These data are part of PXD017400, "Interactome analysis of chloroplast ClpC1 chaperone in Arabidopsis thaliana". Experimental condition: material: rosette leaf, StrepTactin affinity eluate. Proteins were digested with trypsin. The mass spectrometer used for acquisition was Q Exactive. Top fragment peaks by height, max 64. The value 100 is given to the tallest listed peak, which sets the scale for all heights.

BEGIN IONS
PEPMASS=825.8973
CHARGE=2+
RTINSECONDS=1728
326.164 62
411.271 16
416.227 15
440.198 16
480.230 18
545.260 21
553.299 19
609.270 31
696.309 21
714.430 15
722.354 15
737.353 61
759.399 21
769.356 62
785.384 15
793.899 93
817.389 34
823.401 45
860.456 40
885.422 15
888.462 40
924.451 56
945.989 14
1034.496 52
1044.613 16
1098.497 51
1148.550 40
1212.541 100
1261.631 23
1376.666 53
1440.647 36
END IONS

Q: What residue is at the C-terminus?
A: Arginine, i.e. R.

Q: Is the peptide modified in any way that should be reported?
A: Yes, as follows: propionamide on C6 and oxidation on M13.

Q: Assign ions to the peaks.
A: [(480.230, "y4"), (609.270, "y5 +E"), (722.354, "y6 +I"), (823.401, "y7 +T"), (924.451, "y8 +T"), (1098.497, "y9 +C[Propionamide]"), (1212.541, "y10 +N"), (1440.647, "y12 +DL"), (769.356, "y13^2 +P"), (553.299, "b5"), (416.227, "y4-CH4SO"), (759.399, "y7-CH4SO"), (860.456, "y8-CH4SO"), (1034.496, "y9-CH4SO"), (1261.631, "y11-CH4SO"), (737.353, "y13-CH4SO^2"), (793.899, "precursor-CH4SO^2"), (817.389, "precursor-NH3^2")]

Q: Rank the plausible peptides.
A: LPDLNC[Propionamide]TTIESAM[Oxidation]R (fairly confident, 90%)

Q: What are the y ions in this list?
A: y4, y5, y6, y7, y8, y9, y10, y12 and y13.

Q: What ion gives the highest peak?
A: At m/z 1212.541: y10, corresponding to the last 10 residues (NCTTIESAMR), charge 1+.

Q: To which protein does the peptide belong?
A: Large ribosomal subunit protein uL11c (RPL11, Q9MAP3), residues 182 to 195; the same sequence is also encoded elsewhere (other genes: 2).

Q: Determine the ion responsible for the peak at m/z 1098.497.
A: That peak, m/z 1098.497, is y9: the last 9 residues (CTTIESAMR), charge 1+.